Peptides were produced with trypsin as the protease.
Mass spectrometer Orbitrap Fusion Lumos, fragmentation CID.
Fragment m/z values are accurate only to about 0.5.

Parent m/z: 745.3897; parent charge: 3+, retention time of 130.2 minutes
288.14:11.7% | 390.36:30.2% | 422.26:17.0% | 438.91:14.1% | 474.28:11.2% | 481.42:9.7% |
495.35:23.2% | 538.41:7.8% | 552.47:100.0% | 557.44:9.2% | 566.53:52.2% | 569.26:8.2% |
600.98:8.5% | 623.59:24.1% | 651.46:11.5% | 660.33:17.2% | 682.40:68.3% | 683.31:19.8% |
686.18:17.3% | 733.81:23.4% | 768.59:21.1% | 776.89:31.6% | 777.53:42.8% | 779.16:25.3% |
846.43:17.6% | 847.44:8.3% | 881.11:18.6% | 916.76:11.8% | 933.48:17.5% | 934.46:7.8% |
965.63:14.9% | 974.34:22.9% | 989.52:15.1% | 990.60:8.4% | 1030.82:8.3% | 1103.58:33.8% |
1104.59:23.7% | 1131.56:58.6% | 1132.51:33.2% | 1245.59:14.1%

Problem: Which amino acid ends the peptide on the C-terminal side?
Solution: It is arginine (R).

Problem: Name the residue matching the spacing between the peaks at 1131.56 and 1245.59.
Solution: The gap comes to 114.03. The residue that fits is asparagine (N), residue mass 114.04.

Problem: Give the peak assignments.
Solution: 288.14 is y2 +LR | 474.28 is y4 +AD | 660.33 is y5 +W | 846.43 is y6 +W | 933.48 is y7 +S | 1131.56 is y9 +PT | 566.53 is y9(2+) | 1245.59 is y10 +N | 623.59 is y10(2+) | 776.89 is y13(2+) +PPL | 569.26 is b3 +[TMT6plex]-HSD | 682.40 is b4 +L | 390.36 is b5(2+) +P | 438.91 is b6(2+) +P | 989.52 is b7 +L | 495.35 is b7(2+) | 1103.58 is b8 +N | 552.47 is b8(2+) | 600.98 is b9(2+) +P | 651.46 is b10(2+) +T | 881.11 is b13(2+) +SWW | 916.76 is b14(2+) +A | 974.34 is b15(2+) +D | 1030.82 is b16(2+) +L | 557.44 is y9-H2O(2+) | 683.31 is b4 isotope | 847.44 is y6 isotope | 990.60 is b7 isotope | 1104.59 is b8 isotope | 1132.51 is y9 isotope

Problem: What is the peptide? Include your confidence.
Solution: [TMT6plex]-HSDLPPLNPTSWWADLR
Assignment confidence: 0.99